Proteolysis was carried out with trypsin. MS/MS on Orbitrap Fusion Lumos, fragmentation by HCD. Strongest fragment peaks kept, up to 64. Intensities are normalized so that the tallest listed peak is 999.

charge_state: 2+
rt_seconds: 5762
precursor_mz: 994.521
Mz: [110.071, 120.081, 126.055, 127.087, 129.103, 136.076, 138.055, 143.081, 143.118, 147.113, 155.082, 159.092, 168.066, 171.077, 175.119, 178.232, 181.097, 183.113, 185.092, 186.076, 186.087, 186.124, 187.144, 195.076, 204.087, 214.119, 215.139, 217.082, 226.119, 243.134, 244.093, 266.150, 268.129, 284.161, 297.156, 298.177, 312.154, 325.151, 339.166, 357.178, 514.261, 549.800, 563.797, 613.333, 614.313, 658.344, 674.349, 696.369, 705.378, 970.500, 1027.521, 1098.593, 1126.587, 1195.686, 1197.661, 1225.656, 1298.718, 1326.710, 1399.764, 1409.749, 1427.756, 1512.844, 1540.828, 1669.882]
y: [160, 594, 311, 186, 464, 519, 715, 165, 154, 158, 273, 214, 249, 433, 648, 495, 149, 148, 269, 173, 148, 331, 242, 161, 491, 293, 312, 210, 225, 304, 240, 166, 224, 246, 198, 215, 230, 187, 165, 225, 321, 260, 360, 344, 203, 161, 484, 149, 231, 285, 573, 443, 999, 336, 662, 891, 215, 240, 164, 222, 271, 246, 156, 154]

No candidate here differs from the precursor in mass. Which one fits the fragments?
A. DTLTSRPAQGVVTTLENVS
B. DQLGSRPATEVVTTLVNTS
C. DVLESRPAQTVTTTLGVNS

Answer: A, DTLTSRPAQGVVTTLENVS. Matched b and y ions stand at 13 for A, 2 for B and 1 for C.

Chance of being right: 0.99
Matched peaks: 217.082 b2; 297.156 internal PAQ; 312.154 b3-H2O; 339.166 internal LEN-H2O; 357.178 internal LEN; 514.261 b10^2; 563.797 b11^2; 613.333 b12^2; 674.349 b6; 705.378 b14-H2O^2; 970.500 b9; 1027.521 b10; 1098.593 a11; 1126.587 b11; 1197.661 a12; 1225.656 b12; 1298.718 a13; 1326.710 b13; 1399.764 a14; 1409.749 b14-H2O; 1427.756 b14; 1512.844 a15; 1540.828 b15; 1669.882 b16